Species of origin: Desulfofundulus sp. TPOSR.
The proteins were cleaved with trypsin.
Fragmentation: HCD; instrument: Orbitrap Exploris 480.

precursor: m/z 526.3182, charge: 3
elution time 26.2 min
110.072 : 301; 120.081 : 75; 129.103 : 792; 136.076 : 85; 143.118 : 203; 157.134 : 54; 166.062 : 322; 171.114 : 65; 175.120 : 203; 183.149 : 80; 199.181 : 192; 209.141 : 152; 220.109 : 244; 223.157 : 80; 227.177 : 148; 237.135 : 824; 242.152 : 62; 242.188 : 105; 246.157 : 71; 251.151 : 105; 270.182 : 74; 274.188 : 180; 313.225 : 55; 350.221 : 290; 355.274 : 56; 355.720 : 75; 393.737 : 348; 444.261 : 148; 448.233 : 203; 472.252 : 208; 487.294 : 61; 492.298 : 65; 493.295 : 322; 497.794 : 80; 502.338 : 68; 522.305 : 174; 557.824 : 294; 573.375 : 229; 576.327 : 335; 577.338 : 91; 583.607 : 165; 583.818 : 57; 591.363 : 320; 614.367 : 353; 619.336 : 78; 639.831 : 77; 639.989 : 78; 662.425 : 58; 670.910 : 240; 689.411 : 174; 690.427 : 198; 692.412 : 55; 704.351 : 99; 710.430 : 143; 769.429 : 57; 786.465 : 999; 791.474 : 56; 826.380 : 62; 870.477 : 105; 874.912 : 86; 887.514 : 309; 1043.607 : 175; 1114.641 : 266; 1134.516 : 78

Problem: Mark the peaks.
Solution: 175.120 y1 +R, 448.233 y3 +SW, 576.327 y4 +K, 689.411 y5 +L, 786.465 y6 +P, 393.737 y6²⁺, 887.514 y7 +T, 444.261 y7²⁺, 1043.607 y9 +GV, 522.305 y9²⁺, 1114.641 y10 +A, 557.824 y10²⁺, 614.367 y11²⁺ +L, 670.910 y12²⁺ +I, 493.295 y13³⁺ +H, 237.135 b2 +VH, 350.221 b3 +I, 591.363 b6 +LAG, 690.427 b7 +V, 791.474 b8 +T, 209.141 a2, 199.181 internal IL-CO, 223.157 internal HI-CO, 227.177 internal IL, 242.152 internal LAG, 242.188 internal LK, 251.151 internal HI, 110.072 imm H

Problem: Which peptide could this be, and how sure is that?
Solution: {"VHILAGVTPLKSWR": "99%"}